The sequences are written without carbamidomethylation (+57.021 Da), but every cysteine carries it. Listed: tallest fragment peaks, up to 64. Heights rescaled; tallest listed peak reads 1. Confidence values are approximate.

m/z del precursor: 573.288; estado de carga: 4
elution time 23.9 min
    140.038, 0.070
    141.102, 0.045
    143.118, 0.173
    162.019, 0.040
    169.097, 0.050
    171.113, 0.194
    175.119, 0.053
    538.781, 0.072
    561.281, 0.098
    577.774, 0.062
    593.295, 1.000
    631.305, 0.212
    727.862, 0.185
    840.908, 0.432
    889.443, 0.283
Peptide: VASSPAPPEGPSHPREPSTPHR
Assignment confidence: 0.90
Modified residues: none; Calculated mass: 2289.1250 Da; Intensity explained: 84%; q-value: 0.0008; Organism: Homo sapiens; Precursor neutral mass: 2289.123 Da
Peak assignments: {"175.119": "y1 +R", "538.781": "y9(2+)", "727.862": "y13(2+)", "840.908": "y15(2+) +PE", "889.443": "y16(2+) +P", "593.295": "y16(3+)", "171.113": "b2 +VA", "143.118": "a2", "141.102": "int(PA-CO)", "169.097": "int(PA)"}

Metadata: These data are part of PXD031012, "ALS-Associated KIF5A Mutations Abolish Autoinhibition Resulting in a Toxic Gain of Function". The sample is from Homo sapiens. Sample details: strain: SK-N-AS; material: cell lysate; genotype: V5-KIF5A wild type; treatment: anti-V5 immunoprecipitation; time: 24 h after transfection; extract: V5 immunoprecipitate eluate; method: nanoLC C18, positive mode, DDA, Q Exactive. Proteolysis was carried out with trypsin.